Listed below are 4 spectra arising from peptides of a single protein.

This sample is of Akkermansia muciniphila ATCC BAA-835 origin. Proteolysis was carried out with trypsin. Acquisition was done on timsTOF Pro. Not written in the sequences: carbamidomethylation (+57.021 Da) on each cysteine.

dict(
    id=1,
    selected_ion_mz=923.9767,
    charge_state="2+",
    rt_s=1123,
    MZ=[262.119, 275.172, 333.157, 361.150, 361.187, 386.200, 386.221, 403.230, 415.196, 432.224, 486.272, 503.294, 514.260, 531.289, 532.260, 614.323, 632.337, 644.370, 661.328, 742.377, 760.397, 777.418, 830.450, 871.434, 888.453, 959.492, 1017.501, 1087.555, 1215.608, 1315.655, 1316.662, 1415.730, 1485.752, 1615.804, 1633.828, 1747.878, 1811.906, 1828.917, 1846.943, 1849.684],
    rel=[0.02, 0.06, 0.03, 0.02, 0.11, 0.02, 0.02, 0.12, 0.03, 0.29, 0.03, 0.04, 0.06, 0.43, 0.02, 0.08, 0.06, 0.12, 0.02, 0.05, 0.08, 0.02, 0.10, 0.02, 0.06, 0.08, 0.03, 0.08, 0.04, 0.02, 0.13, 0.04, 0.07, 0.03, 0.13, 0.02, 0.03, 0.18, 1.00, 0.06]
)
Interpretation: VNFAVTQQEWIQQAGK
Conf.: 99%
Alternatives: none in contention
Assigned peaks: y3 275.172, y4 403.230, y6 644.370, y7 830.450, y8 959.492, y9 1087.555, y10 1215.608, y12 1415.730, y14 1633.828, y15 1747.878, b3 361.187, b4 432.224, b5 531.289, b6 632.337, b7 760.397, b8 888.453, b9 1017.501, b11 1316.662, y4-NH3 386.200, y14-H2O 1615.804, b4-NH3 415.196, b5-NH3 514.260, b6-H2O 614.323, b7-H2O 742.377, b8-NH3 871.434, a5 503.294, p 1846.943, int. NF 262.119, int. NFA 333.157

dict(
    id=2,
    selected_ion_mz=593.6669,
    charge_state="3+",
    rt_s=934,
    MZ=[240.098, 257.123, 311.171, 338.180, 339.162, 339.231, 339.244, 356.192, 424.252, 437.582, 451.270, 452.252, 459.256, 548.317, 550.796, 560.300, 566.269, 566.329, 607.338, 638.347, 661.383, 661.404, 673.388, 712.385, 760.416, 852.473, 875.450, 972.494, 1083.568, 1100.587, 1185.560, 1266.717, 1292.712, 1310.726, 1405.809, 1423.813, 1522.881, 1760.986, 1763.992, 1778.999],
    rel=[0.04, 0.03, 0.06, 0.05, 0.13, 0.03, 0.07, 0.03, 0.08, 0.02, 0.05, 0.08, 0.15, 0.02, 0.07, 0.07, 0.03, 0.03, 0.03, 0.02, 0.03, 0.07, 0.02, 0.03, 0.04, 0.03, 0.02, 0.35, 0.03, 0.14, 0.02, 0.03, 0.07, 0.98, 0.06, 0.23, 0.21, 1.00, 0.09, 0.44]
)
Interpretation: QQVIPLKPDSLTPQSK
Conf.: 90%
Alternatives: none in contention
Assigned peaks: y4 459.256, y5 560.300, y6 673.388, y7 760.416, y8 875.450, y9 972.494, y10 1100.587, y10++ 550.796, y11++ 607.338, y12 1310.726, y13 1423.813, y14 1522.881, b2 257.123, b3 356.192, b5 566.329, y10-NH3 1083.568, y12-H2O 1292.712, y13-H2O 1405.809, b2-NH3 240.098, b3-H2O 338.180, b3-NH3 339.162, b4-H2O 451.270, b4-NH3 452.252, b5-H2O 548.317, b6-H2O 661.404, p 1778.999, int. PLKPDS 638.347

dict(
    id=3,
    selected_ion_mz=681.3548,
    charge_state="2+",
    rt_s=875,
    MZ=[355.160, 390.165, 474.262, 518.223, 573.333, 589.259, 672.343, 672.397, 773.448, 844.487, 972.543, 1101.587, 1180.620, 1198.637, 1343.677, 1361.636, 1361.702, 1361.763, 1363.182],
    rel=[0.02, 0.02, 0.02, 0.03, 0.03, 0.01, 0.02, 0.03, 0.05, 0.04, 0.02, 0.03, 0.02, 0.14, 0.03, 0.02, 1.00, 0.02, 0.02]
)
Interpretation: YPEQATVVAIDR
Conf.: 99%
Alternatives: none in contention
Assigned peaks: y4 474.262, y5 573.333, y6 672.397, y7 773.448, y8 844.487, y9 972.543, y10 1101.587, y11 1198.637, b3 390.165, b4 518.223, b5 589.259, y11-H2O 1180.620, p-H2O++ 672.343, p 1361.702, int. PEQ 355.160

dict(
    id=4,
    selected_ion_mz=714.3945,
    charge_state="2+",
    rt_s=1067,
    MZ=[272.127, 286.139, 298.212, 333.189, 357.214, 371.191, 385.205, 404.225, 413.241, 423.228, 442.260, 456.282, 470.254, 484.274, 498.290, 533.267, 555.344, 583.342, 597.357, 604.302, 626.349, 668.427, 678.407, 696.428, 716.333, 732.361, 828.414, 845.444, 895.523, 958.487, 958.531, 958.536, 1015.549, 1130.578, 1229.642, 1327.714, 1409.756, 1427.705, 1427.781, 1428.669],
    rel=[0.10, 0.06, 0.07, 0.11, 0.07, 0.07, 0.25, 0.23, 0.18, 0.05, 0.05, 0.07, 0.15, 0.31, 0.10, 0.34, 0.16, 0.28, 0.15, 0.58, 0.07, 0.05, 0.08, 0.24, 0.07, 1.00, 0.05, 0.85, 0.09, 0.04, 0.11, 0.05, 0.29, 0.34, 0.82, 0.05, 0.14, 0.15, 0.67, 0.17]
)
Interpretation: VVVDGLLQAEAASR
Conf.: 99%
Alternatives: none in contention
Assigned peaks: y3 333.189, y4 404.225, y5 533.267, y6 604.302, y7 732.361, y8 845.444, y8++ 423.228, y9 958.531, y10 1015.549, y11 1130.578, y12 1229.642, b3 298.212, b4 413.241, b5 470.254, b6 583.342, b7 696.428, b9 895.523, y8-NH3 828.414, b7-H2O 678.407, p 1427.781, int. DGL 286.139, int. VVDG 371.191, int. VDGL 385.205

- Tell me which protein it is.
  Efflux transporter, RND family, MFP subunit (Amuc_0219, B2UMB3).

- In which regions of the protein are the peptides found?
  VNFAVTQQEWIQQAGK (237-252), YPEQATVVAIDR (274-285), QQVIPLKPDSLTPQSK (366-381), VVVDGLLQAEAASR (382-395).

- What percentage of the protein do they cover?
  58 of its 409 residues (14%).